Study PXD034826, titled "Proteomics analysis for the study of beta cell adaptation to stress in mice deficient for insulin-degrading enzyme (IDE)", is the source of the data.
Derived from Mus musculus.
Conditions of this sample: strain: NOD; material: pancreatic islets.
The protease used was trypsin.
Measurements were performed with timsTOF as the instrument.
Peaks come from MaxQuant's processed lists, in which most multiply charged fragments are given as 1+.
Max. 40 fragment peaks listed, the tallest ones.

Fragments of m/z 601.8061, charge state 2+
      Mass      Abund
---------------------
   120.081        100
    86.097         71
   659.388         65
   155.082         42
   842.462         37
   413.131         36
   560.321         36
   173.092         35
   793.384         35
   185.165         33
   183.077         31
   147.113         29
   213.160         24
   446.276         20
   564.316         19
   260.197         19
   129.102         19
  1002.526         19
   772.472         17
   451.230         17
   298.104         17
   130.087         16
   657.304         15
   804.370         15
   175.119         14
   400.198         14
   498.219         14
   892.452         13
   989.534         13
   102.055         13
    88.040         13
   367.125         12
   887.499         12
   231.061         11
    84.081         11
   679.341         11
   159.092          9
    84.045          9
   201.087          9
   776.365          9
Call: EADDIVNWLK - very strong
Formula: C54H83N13O18; Precursor mass error: -0.2 ppm; Cleavages seen: 8 of 9; From protein: Protein disulfide-isomerase (P4hb, P09103); Protein positions: 123-132; Taxon: Mus musculus; Measured neutral mass: 1201.598 Da
Peak assignments:
84.045 immonium E-H2O
84.081 immonium K-NH3
86.097 immonium L/I
88.040 immonium D
102.055 a1
129.102 y1-H2O
130.087 y1-NH3
147.113 y1
159.092 immonium W
173.092 a2
183.077 b2-H2O
185.165 internal IV-CO
201.087 b2
213.160 internal IV
231.061 internal DD
260.197 y2
298.104 b3-H2O
400.198 internal VNW
413.131 b4-H2O
446.276 y3
560.321 y4
659.388 y5
772.472 y6
887.499 y7
1002.526 y8